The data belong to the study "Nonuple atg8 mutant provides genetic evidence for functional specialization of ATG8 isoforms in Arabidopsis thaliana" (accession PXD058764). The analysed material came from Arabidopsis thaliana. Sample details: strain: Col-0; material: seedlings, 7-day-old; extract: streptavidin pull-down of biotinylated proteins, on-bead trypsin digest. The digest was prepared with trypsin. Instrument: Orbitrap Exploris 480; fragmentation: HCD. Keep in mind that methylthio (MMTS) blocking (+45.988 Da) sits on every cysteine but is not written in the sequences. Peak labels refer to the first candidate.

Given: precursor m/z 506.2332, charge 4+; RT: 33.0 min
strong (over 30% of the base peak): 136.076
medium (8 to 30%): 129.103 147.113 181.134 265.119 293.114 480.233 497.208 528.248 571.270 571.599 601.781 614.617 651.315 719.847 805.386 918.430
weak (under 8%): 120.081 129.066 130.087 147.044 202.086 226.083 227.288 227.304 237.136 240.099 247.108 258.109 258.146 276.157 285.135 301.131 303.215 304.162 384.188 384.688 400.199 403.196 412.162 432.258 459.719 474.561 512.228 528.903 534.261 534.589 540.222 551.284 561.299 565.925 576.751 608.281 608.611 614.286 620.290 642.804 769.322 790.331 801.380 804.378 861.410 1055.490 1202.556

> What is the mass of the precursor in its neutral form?
By the relation M = (m/z − 1.00728) × 4, M is 2020.904 Da.

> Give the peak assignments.
147.113 = y1 +K | 303.215 = y2 +R | 432.258 = y3 +E | 561.299 = y4 +E | 861.410 = y7 +GNE | 918.430 = y8 +G | 459.719 = y8^2 | 1055.490 = y9 +H | 528.248 = y9^2 | 1202.556 = y10 +F | 601.781 = y10^2 | 651.315 = y11^2 +V | 719.847 = y12^2 +H | 480.233 = y12^3 | 801.380 = y13^2 +Y | 534.589 = y13^3 | 620.290 = y15^3 +EQ | 293.114 = b2 +YE | 129.103 = y1-H2O | 130.087 = y1-NH3 | 642.804 = y11-NH3^2 | 265.119 = a2 | 237.136 = internal HV | 240.099 = internal EQ-H2O | 258.109 = internal EQ | 285.135 = internal FH | 301.131 = internal YH | 400.199 = internal YHV | 120.081 = F immonium | 136.076 = Y immonium

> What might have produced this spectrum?
YEQYHVFHGGNEEERK [99%]

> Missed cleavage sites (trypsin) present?
1, C-terminal to R15.